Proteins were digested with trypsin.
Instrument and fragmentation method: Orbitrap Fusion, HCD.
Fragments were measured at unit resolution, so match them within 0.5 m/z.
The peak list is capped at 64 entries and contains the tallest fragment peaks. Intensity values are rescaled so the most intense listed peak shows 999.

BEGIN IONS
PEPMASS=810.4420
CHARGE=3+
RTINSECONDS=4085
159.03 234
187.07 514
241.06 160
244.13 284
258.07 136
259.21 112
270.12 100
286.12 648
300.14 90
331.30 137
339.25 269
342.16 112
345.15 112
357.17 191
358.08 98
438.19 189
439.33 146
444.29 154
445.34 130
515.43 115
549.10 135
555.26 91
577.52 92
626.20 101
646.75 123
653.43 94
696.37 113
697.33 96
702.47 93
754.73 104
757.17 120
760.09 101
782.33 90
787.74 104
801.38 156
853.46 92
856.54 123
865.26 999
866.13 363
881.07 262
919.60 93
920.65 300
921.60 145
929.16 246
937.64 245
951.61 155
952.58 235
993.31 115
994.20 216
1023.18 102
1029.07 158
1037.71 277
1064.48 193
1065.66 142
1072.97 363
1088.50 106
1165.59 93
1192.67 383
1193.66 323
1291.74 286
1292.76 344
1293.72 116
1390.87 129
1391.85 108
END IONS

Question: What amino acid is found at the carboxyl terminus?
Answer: Residue: lysine (K).

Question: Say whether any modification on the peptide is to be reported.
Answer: Modifications to report: none.

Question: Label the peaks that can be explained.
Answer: 331.30 y3 +LAK; 444.29 y4 +L; 515.43 y5 +A; 951.61 y9; 1064.48 y10 +I; 1192.67 y12 +GA; 1291.74 y13 +V; 1390.87 y14 +V; 696.37 y14 2+; 760.09 y15 2+ +Q; 865.26 y17 2+ +PL; 929.16 y18 2+ +Q; 1072.97 y21 2+ +ASE; 187.07 b2 +DA; 286.12 b3 +V; 357.17 b4 +A; 339.25 b4-H2O; 555.26 b6-H2O; 159.03 a2; 258.07 a3 or y5 2+; 1065.66 y10 M+1; 1193.66 y12 M+1; 1391.85 y14 M+1

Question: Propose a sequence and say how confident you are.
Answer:
  DAVASEQPLQVVGAINANHALLAK, probability 99%